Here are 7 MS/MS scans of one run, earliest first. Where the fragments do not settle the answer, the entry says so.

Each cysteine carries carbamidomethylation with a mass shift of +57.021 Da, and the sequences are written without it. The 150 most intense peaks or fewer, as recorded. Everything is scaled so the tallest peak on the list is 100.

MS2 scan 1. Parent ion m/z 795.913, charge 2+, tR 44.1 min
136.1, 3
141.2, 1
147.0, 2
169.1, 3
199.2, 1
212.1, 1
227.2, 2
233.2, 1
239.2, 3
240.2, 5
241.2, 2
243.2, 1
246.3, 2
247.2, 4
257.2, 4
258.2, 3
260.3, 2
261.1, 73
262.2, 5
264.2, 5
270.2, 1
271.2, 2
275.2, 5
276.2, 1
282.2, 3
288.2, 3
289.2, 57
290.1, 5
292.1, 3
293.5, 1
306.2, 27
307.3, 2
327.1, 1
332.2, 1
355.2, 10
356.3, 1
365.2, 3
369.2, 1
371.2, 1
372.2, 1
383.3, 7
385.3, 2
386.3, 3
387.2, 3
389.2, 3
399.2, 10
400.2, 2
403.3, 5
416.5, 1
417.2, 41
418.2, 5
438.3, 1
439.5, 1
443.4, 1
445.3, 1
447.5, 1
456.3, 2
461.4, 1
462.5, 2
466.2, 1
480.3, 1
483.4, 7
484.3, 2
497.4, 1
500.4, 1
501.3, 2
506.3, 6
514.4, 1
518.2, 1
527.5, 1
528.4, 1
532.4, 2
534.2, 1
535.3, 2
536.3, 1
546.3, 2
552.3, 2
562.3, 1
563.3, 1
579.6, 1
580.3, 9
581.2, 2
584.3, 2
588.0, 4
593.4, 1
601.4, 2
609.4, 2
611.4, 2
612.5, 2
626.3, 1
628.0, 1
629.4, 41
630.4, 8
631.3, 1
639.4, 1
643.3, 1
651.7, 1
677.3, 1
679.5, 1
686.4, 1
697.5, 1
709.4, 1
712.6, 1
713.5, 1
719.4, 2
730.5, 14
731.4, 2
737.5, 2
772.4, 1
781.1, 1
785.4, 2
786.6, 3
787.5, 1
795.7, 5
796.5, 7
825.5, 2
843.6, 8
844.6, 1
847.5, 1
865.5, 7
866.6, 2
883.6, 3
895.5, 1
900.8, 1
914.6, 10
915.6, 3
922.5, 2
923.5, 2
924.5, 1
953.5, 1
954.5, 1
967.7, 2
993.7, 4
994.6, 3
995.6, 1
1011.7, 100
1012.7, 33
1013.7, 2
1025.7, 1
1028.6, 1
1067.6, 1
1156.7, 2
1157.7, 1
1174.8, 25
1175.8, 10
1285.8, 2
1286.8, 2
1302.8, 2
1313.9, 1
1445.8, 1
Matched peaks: y1 at 147.0, y2 at 275.2, y3 at 403.3, y5 at 629.4, y6 at 730.5, y7 at 843.6, y8 at 914.6, y9 at 1011.7, y9^2 at 506.3, y10 at 1174.8, y10^2 at 588.0, b2 at 289.2, b3 at 417.2, b4 at 580.3, y2-H2O at 257.2, y3-H2O at 385.3, y3-NH3 at 386.3, y5-NH3 at 612.5, y9-H2O at 993.7, y11-NH3 at 1285.8, b3-H2O at 399.2, a2 at 261.1, a3 at 389.2, Y immonium at 136.1, b3 iso1 at 418.2, b4 iso1 at 581.2, y5 iso1 at 630.4, y7 iso1 at 844.6, y8 iso1 at 915.6, y9 iso1 at 1012.7, y10 iso1 at 1175.8, y11-NH3 iso1 at 1286.8
Peptide: [Formyl]-PYQYPALTPEQKK
Certainty: 90%
Close rivals: -
Explained intensity: 66%
From protein: Fructose-bisphosphate aldolase A (ALDOA, P04075)
Residues: 2-14
Order taken from the database: P1-Y2, P9-E10

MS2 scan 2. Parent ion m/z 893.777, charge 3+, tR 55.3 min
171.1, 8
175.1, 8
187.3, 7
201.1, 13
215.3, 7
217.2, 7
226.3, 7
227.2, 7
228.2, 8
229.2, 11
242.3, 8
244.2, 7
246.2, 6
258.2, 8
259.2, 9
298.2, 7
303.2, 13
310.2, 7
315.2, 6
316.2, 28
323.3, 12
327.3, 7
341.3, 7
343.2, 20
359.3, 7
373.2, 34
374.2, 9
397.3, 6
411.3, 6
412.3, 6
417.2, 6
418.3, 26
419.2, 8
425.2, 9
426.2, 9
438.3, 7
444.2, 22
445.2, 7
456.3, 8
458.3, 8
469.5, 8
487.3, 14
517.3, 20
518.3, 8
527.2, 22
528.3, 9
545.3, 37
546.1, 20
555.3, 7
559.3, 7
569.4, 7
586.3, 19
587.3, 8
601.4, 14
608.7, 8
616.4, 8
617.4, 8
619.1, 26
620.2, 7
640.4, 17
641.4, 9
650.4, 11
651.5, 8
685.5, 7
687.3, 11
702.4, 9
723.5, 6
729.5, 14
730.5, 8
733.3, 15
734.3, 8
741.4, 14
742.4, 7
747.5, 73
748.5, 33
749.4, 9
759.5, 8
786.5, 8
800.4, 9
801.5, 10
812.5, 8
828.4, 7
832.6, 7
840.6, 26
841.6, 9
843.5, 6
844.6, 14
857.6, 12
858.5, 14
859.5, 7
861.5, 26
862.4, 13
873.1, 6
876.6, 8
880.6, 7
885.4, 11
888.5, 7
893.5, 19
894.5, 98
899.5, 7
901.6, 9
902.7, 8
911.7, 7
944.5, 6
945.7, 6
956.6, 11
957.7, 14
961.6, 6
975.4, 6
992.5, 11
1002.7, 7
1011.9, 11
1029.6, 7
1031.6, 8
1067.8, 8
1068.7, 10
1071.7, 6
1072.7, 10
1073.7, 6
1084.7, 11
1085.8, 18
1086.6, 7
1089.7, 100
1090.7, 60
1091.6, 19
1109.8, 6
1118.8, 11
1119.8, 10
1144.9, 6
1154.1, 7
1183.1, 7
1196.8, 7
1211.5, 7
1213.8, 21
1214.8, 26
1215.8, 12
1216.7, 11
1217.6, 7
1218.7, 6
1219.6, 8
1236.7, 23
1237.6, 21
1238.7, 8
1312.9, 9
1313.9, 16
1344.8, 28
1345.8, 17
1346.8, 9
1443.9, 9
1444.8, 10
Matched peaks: y3 at 425.2, y5 at 650.4, y6 at 747.5, y7 at 861.5, y8 at 992.5, y9 at 1089.7, y10 at 1236.7, y10^2 at 619.1, y15^2 at 911.7, y17^2 at 1011.9, y19^2 at 1118.8, y20^2 at 1154.1, b2 at 259.2, b3 at 316.2, b4 at 373.2, b5 at 444.2, b6 at 545.3, b8 at 759.5, b9 at 858.5, b13 at 1344.8, b14 at 1443.9, y2-H2O at 244.2, y7-H2O at 843.5, y9-H2O at 1071.7, y10-NH3 at 1219.6, b3-H2O at 298.2, b8-H2O at 741.4, a6 at 517.3, b6-H2O or y13^3 at 527.2, b16^2 or y7-NH3 at 844.6, b4 iso1 at 374.2, b5 iso1 at 445.2, b8-H2O iso1 at 742.4, y6 iso1 at 748.5, b9 iso1 at 859.5, y7 iso1 at 862.4, y9 iso1 at 1090.7, y10 iso1 at 1237.6, b13 iso1 at 1345.8, b14 iso1 at 1444.8
Peptide: [Formyl]-TEGGATLTVKDDQVFPMNPPKYDK
Certainty: 85%
Close rivals: -
Explained intensity: 41%
From protein: Myosin-2 (MYH2, Q9UKX2)
Residues: 64-87
Order taken from the database: T1-E2, K10-Q13, P20-K21, Y22-K24

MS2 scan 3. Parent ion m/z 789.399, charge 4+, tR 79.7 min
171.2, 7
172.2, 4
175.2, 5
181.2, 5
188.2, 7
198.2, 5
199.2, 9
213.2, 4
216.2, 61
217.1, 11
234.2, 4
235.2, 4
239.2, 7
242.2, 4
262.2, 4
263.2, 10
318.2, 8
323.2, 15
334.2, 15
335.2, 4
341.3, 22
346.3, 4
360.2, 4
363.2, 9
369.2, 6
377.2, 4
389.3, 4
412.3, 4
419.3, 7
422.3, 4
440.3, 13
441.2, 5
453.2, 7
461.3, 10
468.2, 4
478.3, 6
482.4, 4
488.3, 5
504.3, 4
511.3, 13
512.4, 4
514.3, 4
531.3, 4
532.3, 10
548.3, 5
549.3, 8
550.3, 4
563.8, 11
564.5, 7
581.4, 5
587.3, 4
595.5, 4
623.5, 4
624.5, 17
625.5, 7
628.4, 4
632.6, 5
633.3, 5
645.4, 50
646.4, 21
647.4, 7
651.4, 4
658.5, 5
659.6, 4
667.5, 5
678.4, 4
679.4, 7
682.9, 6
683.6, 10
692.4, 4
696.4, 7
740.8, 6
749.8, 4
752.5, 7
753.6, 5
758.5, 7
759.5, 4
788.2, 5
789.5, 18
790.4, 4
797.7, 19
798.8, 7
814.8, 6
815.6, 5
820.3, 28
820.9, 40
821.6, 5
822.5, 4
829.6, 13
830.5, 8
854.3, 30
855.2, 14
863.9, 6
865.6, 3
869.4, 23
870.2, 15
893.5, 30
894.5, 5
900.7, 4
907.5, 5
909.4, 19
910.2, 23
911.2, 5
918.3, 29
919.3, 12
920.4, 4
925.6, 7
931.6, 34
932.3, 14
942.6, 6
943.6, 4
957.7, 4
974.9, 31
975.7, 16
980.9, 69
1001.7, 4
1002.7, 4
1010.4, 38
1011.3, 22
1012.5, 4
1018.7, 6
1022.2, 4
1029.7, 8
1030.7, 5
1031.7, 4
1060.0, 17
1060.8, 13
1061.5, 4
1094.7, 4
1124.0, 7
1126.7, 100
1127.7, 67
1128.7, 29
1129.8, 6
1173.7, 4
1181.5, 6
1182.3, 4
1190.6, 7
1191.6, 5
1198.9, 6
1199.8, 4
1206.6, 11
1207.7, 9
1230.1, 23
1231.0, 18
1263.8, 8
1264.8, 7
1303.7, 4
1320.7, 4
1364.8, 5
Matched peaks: y1 at 175.2, y3 at 419.3, y4 at 548.3, y5 at 645.4, y5^2 at 323.2, y6 at 758.5, y7 at 829.6, y8 at 942.6, y9 at 1029.7, y10 at 1126.7, y11 at 1263.8, y12 at 1364.8, y15^2 at 854.3, y16^2 at 918.3, y17^2 at 974.9, y18^2 at 1010.4, y19^2 at 1060.0, y22^2 at 1230.1, y22^3 at 820.9, y24^3 at 893.5, y25^3 at 931.6, y26^3 at 980.9, b2 at 216.2, b3 at 363.2, b4 at 478.3, b5 at 549.3, b6 at 696.4, b11 at 1206.6, b2-NH3 at 199.2, b4-NH3 at 461.3, b5-NH3 at 532.3, a2 at 188.2, b5 iso1 at 550.3, y5 iso1 at 646.4, y6 iso1 at 759.5, y7 iso1 at 830.5, y8 iso1 at 943.6, y9 iso1 at 1030.7, y10 iso1 at 1127.7, b11 iso1 at 1207.7, y11 iso1 at 1264.8
Peptide: TNFDAFPDKVAIQLN[Deamidated]DTHPSLAIPELMR
Certainty: 65%
Close rivals: TNFDAFPDKVAIQ[Deamidated]LNDTHPSLAIPELMR (25%)
The doubt is over which residue is modified.

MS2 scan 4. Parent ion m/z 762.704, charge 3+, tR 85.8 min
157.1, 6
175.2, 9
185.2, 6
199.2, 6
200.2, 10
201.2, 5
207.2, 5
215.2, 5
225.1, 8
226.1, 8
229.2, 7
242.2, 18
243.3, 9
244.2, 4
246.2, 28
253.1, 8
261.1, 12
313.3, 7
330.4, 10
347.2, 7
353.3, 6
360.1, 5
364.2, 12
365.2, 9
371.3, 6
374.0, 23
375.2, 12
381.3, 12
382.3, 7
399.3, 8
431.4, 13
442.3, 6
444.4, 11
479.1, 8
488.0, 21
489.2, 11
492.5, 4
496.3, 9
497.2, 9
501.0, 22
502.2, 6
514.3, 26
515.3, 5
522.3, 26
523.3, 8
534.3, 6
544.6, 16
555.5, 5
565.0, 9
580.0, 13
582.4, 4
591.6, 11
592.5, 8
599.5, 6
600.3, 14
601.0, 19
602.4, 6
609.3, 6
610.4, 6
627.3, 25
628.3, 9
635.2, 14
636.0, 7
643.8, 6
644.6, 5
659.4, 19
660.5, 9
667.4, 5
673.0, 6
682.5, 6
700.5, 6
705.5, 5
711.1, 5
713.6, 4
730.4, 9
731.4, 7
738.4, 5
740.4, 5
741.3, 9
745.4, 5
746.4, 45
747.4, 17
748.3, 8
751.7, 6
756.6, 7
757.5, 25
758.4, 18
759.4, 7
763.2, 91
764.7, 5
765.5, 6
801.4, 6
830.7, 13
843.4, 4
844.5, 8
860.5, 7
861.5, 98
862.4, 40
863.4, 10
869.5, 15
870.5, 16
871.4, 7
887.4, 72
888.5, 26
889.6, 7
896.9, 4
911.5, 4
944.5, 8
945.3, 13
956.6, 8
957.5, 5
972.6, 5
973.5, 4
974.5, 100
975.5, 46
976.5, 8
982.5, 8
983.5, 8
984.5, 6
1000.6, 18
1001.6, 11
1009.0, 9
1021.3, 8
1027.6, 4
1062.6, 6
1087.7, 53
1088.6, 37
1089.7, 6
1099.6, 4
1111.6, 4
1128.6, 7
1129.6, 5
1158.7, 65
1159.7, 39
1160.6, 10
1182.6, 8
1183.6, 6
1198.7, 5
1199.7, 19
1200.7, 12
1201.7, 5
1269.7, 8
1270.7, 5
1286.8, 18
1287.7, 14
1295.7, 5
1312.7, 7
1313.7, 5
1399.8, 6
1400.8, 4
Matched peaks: y1 at 175.2, y2 at 246.2, y4 at 522.3, y5 at 659.4, y5^2 at 330.4, y6 at 746.4, y7 at 861.5, y7^2 at 431.4, y8 at 974.5, y8^2 at 488.0, y9 at 1087.7, y9^2 at 544.6, y10 at 1158.7, y10^2 at 580.0, y11 at 1286.8, y12 at 1399.8, y12^2 at 700.5, y14^2 at 830.7, y16^2 at 944.5, b1 at 157.1, b3 at 399.3, b3^2 at 200.2, b4 at 514.3, b5 at 627.3, b7 at 887.4, b7^2 at 444.4, b8 at 1000.6, b8^2 at 501.0, b9 at 1128.6, b9^2 at 565.0, b10 at 1199.7, b10^2 at 600.3, b11 at 1312.7, b12^2 at 713.6, b17^2 at 1021.3, y2-NH3 at 229.2, y7-H2O at 843.4, y11-NH3 at 1269.7, b3-H2O at 381.3, b4-H2O at 496.3, b4-NH3 at 497.2, b5-H2O at 609.3, b6-NH3 at 741.3, b7-H2O at 869.5, b7-NH3 at 870.5, b8-H2O at 982.5, b8-NH3 at 983.5, a3 at 371.3, a6 at 730.4, b4 iso1 at 515.3, y4 iso1 at 523.3, b5 iso1 at 628.3, y5 iso1 at 660.5, y6 iso1 at 747.4, y7 iso1 at 862.4, b7-NH3 iso1 at 871.4, b7 iso1 at 888.5, y8 iso1 at 975.5, b8-NH3 iso1 at 984.5, b8 iso1 at 1001.6, y9 iso1 at 1088.6, b9 iso1 at 1129.6, y10 iso1 at 1159.7, b10 iso1 at 1200.7, y11-NH3 iso1 at 1270.7, y11 iso1 at 1287.7, b11 iso1 at 1313.7, y12 iso1 at 1400.8
Peptide: [Formyl]-QNKDLMELQALIDSHFEAR
Certainty: 60%
Close rivals: QNK[Formyl]DLMELQALIDSHFEAR (20%)
The doubt is over which residue is modified.

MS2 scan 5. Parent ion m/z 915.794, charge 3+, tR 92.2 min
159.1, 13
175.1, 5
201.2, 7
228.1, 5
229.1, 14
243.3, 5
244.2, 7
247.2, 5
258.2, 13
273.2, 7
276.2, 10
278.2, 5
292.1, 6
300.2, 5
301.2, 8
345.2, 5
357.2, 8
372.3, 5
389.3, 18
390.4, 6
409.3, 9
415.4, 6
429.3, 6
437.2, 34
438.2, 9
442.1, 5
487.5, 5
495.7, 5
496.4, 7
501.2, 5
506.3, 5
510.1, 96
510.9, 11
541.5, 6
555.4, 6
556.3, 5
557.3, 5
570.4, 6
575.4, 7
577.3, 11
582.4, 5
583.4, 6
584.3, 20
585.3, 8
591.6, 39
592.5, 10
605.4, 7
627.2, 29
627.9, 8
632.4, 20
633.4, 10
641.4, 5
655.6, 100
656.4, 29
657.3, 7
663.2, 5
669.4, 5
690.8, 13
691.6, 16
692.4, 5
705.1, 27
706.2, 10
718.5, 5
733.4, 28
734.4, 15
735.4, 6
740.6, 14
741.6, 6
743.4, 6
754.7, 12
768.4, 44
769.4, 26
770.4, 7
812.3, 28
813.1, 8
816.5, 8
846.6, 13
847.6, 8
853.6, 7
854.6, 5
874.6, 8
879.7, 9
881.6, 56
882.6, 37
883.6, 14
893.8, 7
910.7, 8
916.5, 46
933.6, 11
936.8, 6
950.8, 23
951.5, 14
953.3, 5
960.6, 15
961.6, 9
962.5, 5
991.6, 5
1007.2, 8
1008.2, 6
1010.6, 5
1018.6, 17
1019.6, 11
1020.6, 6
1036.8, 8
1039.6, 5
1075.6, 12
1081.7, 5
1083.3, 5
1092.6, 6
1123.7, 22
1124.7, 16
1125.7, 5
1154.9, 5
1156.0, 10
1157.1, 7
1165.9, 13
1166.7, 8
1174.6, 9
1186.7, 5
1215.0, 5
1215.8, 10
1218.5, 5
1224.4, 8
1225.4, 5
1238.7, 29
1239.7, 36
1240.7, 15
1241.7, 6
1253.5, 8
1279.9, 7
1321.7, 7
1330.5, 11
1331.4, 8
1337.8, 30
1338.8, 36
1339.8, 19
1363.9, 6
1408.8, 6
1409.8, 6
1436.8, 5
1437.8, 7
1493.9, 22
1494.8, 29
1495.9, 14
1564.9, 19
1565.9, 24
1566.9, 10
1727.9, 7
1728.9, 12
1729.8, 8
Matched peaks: y2 at 276.2, y3 at 389.3, y4 at 575.4, y5 at 632.4, y6 at 733.4, y7 at 846.6, y8 at 960.6, y9 at 1123.7, y10 at 1238.7, y11 at 1337.8, y11^2 at 669.4, y12 at 1436.8, y13 at 1493.9, y14 at 1564.9, y15 at 1727.9, y19^2 at 1081.7, b2 at 229.1, b3 at 300.2, b4 at 437.2, b5 at 584.3, b7 at 768.4, b8 at 881.6, b9 at 1018.6, b9^2 at 510.1, b10^2 at 591.6, b12^2 at 655.6, b13 at 1408.8, b13^2 at 705.1, b14^2 at 754.7, b15^2 at 812.3, b17^2 at 950.8, b18^2 at 1007.2, y2-H2O at 258.2, y3-NH3 at 372.3, a2 at 201.2, a4 at 409.3, W immonium at 159.1, y3 iso1 at 390.4, b4 iso1 at 438.2, b5 iso1 at 585.3, y5 iso1 at 633.4, y6 iso1 at 734.4, b7 iso1 at 769.4, y7 iso1 at 847.6, b8 iso1 at 882.6, y8 iso1 at 961.6, b9 iso1 at 1019.6, y9 iso1 at 1124.7, b13 iso1 at 1409.8, y14 iso1 at 1565.9
Peptide: [Formyl]-AEAHFALIHYAGVVDYNITGWLEK
Certainty: 80%
Close rivals: -

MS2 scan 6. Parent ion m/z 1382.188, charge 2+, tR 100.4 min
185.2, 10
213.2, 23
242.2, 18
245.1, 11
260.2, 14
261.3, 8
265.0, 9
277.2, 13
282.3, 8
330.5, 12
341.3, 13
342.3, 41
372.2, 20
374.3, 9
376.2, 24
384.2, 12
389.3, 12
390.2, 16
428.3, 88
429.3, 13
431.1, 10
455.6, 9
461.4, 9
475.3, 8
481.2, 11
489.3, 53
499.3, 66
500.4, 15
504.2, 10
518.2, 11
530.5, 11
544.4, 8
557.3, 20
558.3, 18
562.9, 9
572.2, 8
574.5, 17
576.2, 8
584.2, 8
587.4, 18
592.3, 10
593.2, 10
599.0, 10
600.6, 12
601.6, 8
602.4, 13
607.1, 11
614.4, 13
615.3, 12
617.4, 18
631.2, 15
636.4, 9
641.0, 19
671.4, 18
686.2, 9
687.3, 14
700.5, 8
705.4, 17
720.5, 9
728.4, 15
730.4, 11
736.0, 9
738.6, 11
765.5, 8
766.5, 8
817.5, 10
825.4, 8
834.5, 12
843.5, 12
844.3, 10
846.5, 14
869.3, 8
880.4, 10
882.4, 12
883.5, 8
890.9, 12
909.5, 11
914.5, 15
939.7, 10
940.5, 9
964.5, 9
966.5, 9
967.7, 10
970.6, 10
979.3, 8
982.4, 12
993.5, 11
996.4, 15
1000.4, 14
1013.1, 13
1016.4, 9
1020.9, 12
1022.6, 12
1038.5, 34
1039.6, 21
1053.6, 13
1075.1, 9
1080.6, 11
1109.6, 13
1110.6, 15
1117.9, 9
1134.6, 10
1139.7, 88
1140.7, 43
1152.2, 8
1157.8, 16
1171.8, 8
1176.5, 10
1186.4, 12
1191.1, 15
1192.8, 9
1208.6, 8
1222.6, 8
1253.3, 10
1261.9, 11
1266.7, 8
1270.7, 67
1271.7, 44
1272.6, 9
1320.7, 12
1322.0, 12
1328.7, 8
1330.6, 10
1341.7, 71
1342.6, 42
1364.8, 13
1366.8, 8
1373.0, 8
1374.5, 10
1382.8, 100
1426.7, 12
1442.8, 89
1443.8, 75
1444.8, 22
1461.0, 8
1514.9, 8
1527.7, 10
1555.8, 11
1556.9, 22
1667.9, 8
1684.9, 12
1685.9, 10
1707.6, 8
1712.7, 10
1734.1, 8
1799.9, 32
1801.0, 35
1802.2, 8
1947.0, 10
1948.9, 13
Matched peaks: y2 at 260.2, y4 at 428.3, y5 at 499.3, y6 at 614.4, y7 at 728.4, y11 at 1038.5, y12 at 1139.7, y13 at 1270.7, y14 at 1341.7, y14^2 at 671.4, y15 at 1442.8, y16 at 1555.8, y17 at 1684.9, y18 at 1799.9, y19 at 1947.0, b2 at 213.2, b3 at 342.3, b4 at 489.3, b5 at 602.4, b6 at 730.4, b7 at 817.5, b8 at 964.5, b10 at 1208.6, y2-H2O at 242.2, a2 at 185.2, a4 at 461.4, a5 at 574.5, y4 iso1 at 429.3, y5 iso1 at 500.4, y11 iso1 at 1039.6, y12 iso1 at 1140.7, y13 iso1 at 1271.7, y14 iso1 at 1342.6, y15 iso1 at 1443.8, y17 iso1 at 1685.9, y18 iso1 at 1801.0
Peptide: IVEFLQSFDEITAMTGD[Dehydrated]GVNDAPALK
Certainty: 80%
Close rivals: -

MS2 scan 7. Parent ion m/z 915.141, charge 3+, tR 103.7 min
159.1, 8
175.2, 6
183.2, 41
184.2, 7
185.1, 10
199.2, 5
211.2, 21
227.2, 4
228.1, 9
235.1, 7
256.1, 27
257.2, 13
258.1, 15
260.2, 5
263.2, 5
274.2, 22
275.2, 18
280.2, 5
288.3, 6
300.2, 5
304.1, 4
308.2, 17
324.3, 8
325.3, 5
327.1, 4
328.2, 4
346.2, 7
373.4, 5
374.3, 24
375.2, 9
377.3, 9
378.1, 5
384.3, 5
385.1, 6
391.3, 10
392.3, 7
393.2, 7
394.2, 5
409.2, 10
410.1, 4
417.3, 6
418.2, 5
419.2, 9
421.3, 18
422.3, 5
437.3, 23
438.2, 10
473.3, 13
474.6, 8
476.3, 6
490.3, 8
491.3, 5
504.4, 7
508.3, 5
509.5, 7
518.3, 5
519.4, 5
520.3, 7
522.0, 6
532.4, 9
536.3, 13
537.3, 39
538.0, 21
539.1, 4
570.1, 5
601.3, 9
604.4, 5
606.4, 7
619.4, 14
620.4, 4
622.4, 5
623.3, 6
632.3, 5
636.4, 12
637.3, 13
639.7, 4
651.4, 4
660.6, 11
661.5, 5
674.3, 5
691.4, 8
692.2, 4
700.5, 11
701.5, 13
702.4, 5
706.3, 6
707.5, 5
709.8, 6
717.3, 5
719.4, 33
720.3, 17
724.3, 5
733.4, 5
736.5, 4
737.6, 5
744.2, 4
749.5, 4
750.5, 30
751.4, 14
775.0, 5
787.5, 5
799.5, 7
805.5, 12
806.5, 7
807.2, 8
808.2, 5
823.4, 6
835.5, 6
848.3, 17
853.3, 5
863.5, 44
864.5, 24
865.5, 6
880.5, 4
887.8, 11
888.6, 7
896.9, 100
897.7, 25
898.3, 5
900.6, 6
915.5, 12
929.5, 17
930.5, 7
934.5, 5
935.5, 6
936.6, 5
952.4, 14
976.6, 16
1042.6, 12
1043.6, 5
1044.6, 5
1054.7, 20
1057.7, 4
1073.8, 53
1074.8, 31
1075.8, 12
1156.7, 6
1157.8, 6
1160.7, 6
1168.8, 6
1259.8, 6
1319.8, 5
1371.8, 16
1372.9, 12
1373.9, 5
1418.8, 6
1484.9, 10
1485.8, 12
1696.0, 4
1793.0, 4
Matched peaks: y2 at 275.2, y3 at 374.3, y4 at 473.3, y5 at 636.4, y6 at 750.5, y7 at 863.5, y8 at 976.6, y9 at 1073.8, y9^2 at 537.3, y10 at 1160.7, y13 at 1371.8, y14 at 1484.9, y15^2 at 799.5, y16^2 at 848.3, y17^2 at 896.9, b3 at 274.2, b4 at 437.3, b5 at 536.3, b6 at 637.3, b7 at 823.4, b8 at 952.4, b11 at 1259.8, y2-NH3 at 258.1, y6-NH3 at 733.4, y17-H2O^2 at 887.8, b2-H2O at 185.1, b3-H2O at 256.1, b4-H2O at 419.2, b5-H2O at 518.3, b7-H2O at 805.5, b8-H2O at 934.5, a2 at 175.2, a4 at 409.2, b6-H2O or y5-NH3 at 619.4, W immonium at 159.1, y3 iso1 at 375.2, y6 iso1 at 751.4, b7-H2O iso1 at 806.5, y7 iso1 at 864.5, y9 iso1 at 1074.8, y13 iso1 at 1372.9
Peptide: DSAYVTWEPPIID[Dehydrated]GGSPIINYVVQK
Certainty: 80%
Close rivals: DSAYVTWEPPIIDGGS[Dehydrated]PIINYVVQK (5%)
The doubt is over which residue is modified.
From protein: Titin (TTN, Q8WZ42)
Residues: 20728-20752

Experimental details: This sample is of Homo sapiens origin. Recorded for this sample: material: skeletal muscle biopsy; clinical group: healthy (no neuromuscular disorder); extract: whole tissue protein lysate, tryptic digest. The proteins underwent trypsin digestion. For these measurements the instrument was Orbitrap Fusion Lumos and fragmentation was done by HCD. Low-resolution MS/MS; allow 0.5 m/z on fragment masses.